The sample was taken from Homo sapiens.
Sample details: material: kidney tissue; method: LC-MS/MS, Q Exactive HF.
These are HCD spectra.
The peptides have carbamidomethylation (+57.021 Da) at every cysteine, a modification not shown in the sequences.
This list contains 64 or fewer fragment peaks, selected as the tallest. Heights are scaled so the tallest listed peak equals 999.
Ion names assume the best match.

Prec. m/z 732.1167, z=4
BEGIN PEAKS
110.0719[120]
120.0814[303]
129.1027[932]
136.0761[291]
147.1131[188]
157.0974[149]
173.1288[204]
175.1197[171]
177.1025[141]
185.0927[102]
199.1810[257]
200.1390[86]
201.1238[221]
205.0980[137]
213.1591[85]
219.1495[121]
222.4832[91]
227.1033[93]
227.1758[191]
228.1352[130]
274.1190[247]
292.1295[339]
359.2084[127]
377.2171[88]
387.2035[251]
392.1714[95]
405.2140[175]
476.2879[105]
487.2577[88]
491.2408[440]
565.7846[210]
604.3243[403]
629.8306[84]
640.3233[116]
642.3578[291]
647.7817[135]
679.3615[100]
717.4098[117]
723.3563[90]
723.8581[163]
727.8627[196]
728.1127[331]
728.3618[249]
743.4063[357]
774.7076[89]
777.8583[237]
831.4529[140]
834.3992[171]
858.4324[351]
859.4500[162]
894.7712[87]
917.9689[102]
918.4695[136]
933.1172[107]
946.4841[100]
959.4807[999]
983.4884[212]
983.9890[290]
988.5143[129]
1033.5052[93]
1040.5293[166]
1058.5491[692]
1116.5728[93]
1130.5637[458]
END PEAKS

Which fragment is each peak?
m/z 175.12: y1
m/z 392.17: y3
m/z 491.24: y4
m/z 604.32: y5
m/z 717.41: y6
m/z 359.21: y6 2+
m/z 831.45: y7
m/z 946.48: y8
m/z 1033.51: y9
m/z 1130.56: y10
m/z 565.78: y10 2+
m/z 629.83: y11 2+
m/z 894.77: y22 3+
m/z 933.12: y23 3+
m/z 647.78: b10 2+
m/z 777.86: b12 2+
m/z 834.40: b13 2+
m/z 774.71: b19 3+
m/z 227.10: b2-NH3
m/z 727.86: parent-NH3 4+
m/z 120.08: Imm-F
m/z 136.08: Imm-Y
m/z 728.11: parent-NH3 4+ iso1
m/z 728.36: parent-NH3 4+ iso2

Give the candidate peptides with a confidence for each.
#1 KDTEQYEREDFLIKPSDNLIVCGR (99%)

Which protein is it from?
Periodic tryptophan protein 1 homolog (PWP1, Q13610), residues 133 to 156.

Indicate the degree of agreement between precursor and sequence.
With a calculated m/z of 732.1157, the error comes to +1.3 ppm.